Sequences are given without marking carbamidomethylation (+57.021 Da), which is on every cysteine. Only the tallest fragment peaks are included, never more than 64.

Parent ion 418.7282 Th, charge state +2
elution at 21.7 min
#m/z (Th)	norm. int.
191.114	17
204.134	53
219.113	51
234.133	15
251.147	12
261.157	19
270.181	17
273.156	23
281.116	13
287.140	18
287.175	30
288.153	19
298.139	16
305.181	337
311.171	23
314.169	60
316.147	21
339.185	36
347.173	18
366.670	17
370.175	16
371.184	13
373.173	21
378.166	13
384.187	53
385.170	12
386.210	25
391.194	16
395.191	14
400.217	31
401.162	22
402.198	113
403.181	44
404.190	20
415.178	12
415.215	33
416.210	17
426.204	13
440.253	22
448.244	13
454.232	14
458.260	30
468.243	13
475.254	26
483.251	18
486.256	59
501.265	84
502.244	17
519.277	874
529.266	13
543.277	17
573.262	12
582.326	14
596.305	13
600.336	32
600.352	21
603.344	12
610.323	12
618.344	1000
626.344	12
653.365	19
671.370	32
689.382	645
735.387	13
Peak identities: 204.134 y2; 305.181 y3; 519.277 y5; 618.344 y6; 689.382 y7; 219.113 b2; 287.175 y3-H2O; 288.153 y3-NH3; 402.198 y4-H2O; 403.181 y4-NH3; 501.265 y5-H2O; 502.244 y5-NH3; 600.336 y6-H2O; 671.370 y7-H2O; 270.181 int. AVV; 298.139 int. VDT-H2O; 314.169 int. VVD; 316.147 int. VDT; 373.173 int. VDTG; 415.215 int. VVDT
What it could be:
#1 FAVVDTGK, probability 99%
Molecular formula: C38H61N9O12
Error: -2.5 ppm
Share of listed intensity explained: 81%
Bond coverage: 5 of 7
Source protein: TonB-dependent receptor (CCNA_00210, A0A0H3C4Q2)
Position in protein: 191-198
Measured neutral mass: 835.442 Da
Cleavage: one end was not made by the enzyme
Order not fixed by the main ion series: V4-D5, G7-K8

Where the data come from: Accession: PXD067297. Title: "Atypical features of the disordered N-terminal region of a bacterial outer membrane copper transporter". Species: Caulobacter vibrioides NA1000. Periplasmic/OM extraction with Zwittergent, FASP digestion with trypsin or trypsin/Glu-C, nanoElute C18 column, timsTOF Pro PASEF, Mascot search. Digestion was done with trypsin. Instrument of acquisition: timsTOF Pro.